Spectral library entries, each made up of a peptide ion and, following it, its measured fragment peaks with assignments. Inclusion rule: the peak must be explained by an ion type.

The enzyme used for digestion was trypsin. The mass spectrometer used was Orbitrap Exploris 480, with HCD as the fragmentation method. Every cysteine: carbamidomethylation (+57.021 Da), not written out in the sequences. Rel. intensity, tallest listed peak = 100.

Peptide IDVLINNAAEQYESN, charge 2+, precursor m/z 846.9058
- 133.061;69 "y1"
- 136.075;77 "imm(Y)"
- 199.071;9 "internal-ES-H2O"
- 201.123;29 "a2"
- 202.082;12 "y2-H2O"
- 203.066;46 "y2-NH3"
- 217.082;14 "internal-ES"
- 220.092;88 "y2"
- 228.134;11 "internal-IN"
- 229.118;56 "b2"
- 258.108;13 "internal-EQ"
- 275.102;10 "internal-YE-H2O"
- 292.129;9 "internal-QY"
- 293.112;28 "internal-YE"
- 300.131;12 "internal-NNA"
- 328.186;100 "b3"
- 329.145;10 "internal-AEQ"
- 371.168;9 "internal-NNAA"
- 403.161;10 "internal-EQY-H2O"
- 413.275;15 "a4"
- 421.172;11 "internal-EQY"
- 441.270;43 "b4"
- 512.197;10 "y4"
- 554.357;12 "b5"
- 622.246;10 "y5-H2O"
- 640.253;8 "y5"
- 853.477;13 "b8"
Confidence in the match: 0.99

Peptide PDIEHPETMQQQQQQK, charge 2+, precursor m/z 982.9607
- 110.071;14 "imm(H)"
- 129.102;32 "y1-H2O"
- 147.113;5 "y1"
- 213.087;11 "b2"
- 257.125;5 "internal-QQ"
- 257.160;8 "y2-H2O"
- 258.145;8 "y2-NH3"
- 267.109;5 "internal-EH"
- 275.171;9 "y2"
- 326.171;8 "b3"
- 385.219;5 "y3-H2O"
- 386.202;6 "y3-NH3"
- 403.229;5 "y3"
- 455.213;27 "b4"
- 514.260;6 "y4-NH3"
- 531.287;6 "y4"
- 564.276;41 "a5"
- 592.271;60 "b5"
- 659.347;6 "y5"
- 687.329;9 "y11^2"
- 746.850;7 "y12-H2O^2"
- 747.347;7 "y12-NH3^2"
- 755.856;22 "y12^2"
- 781.851;6 "b13^2"
- 787.405;7 "y6"
- 790.370;4 "a7"
- 818.365;8 "b7"
- 820.375;6 "y13^2"
- 845.875;6 "b14^2"
- 876.924;13 "y14^2"
- 909.903;5 "b15^2"
- 915.466;5 "y7"
- 919.410;6 "b8"
- 973.951;13 "p-H2O^2"
- 974.447;31 "p-NH3^2"
- 1046.507;6 "y8"
- 1050.455;5 "b9"
- 1147.553;8 "y9"
- 1178.512;13 "b10"
- 1276.594;9 "y10"
- 1306.573;11 "b11"
- 1356.618;11 "y11-NH3"
- 1373.644;100 "y11"
- 1434.634;11 "b12"
- 1510.707;9 "y12"
- 1562.691;10 "b13"
- 1690.741;7 "b14"
Confidence in the match: 0.99